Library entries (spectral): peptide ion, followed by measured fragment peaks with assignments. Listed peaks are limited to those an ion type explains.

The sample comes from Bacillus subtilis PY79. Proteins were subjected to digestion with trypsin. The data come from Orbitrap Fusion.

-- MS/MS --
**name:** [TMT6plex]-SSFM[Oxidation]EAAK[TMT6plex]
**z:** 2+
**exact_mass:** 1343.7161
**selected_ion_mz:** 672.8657
peak,m/e,rel_int,Annotation
1,230.171,100,whole tag
2,289.208,16,a1
3,317.203,28,b1
4,376.241,14,a2
5,376.277,44,y1
6,386.225,5,b2-H2O
7,404.235,29,b2
8,447.314,27,y2
9,518.352,26,y3
10,523.309,74,a3
11,551.305,22,b3
12,629.383,13,y4-H2O
13,634.341,13,b4-CH4SO
14,640.868,10,p-CH4SO^2+
15,647.394,17,y4
16,730.429,24,y5-CH4SO
17,763.384,29,b5-CH4SO
18,834.421,11,b6-CH4SO
19,877.498,5,y6-CH4SO
20,905.458,8,b7-CH4SO
21,964.529,5,y7-CH4SO
Estimated confidence: secure

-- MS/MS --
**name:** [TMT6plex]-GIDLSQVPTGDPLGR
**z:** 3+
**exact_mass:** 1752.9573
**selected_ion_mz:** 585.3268
peak,m/e,rel_int,Annotation
1,101.071,5,imm Q
2,158.093,2,y1-NH3
3,171.113,5,LG internal
4,175.120,7,y1
5,183.150,4,PL-CO internal
6,198.088,2,SQ-H2O internal
7,199.108,3,PT internal
8,211.145,3,PL internal
9,215.115,1,y2-NH3
10,216.099,3,SQ internal
11,230.171,11,whole tag
12,232.141,2,y2
13,268.167,1,PLG internal
14,287.193,3,b1
15,328.199,2,y3-NH3
16,371.158,7,PTGD internal
17,372.282,4,a2
18,400.277,8,b2
19,424.269,4,y4-H2O
20,425.253,8,y4-NH3
21,442.279,100,y4
22,515.305,77,b3
23,557.307,2,y5
24,600.394,2,a4
25,614.328,10,y6
26,628.389,35,b4
27,687.427,5,a5
28,697.411,40,b5-H2O
29,715.370,10,y7
30,715.422,21,b5
31,794.419,4,y8-H2O
32,795.408,4,y8-NH3
33,812.429,72,y8
34,815.485,19,a6
35,825.470,14,b6-H2O
36,843.480,48,b6
37,911.498,4,y9
38,914.554,3,a7
39,942.548,4,b7
Estimated confidence: secure

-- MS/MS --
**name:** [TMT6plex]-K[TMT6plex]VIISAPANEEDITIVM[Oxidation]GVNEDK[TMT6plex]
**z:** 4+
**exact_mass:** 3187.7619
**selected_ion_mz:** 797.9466
peak,m/e,rel_int,Annotation
1,102.055,4,imm E
2,187.144,3,IT-CO internal
3,197.129,4,IT-H2O internal
4,201.124,5,IS internal
5,215.140,4,IT internal
6,230.171,34,whole tag
7,244.093,4,NE internal
8,283.141,6,PAN internal
9,304.133,4,VM[Oxidation]G internal
10,376.277,37,y1
11,412.184,3,PANE internal
12,491.304,12,y2
13,587.428,5,b1
14,620.347,8,y3
15,656.254,11,PANEED internal
16,686.499,5,b2
17,717.364,4,y4-NH3
18,734.390,24,y4
19,771.590,5,a3
20,799.582,20,b3
21,833.458,6,y5
22,890.480,24,y6
23,912.667,22,b4
24,973.517,14,y7-CH4SO
25,981.690,9,b5-H2O
26,999.698,43,b5
27,1037.517,6,y7
28,1042.740,13,a6
29,1052.724,23,b6-H2O
30,1070.735,92,b6
31,1072.584,11,y8-CH4SO
32,1136.583,3,y8
33,1167.790,6,b7
34,1238.827,46,b8
35,1324.873,6,a9
36,1352.871,40,b9
37,1453.920,4,a10
38,1464.891,3,b10-NH3
39,1481.911,47,b10
40,1610.955,22,b11
41,1707.960,10,b12-H2O
42,1725.982,100,b12
43,1839.064,6,b13
44,1922.103,26,b14-H2O
45,1940.110,13,b14
Estimated confidence: secure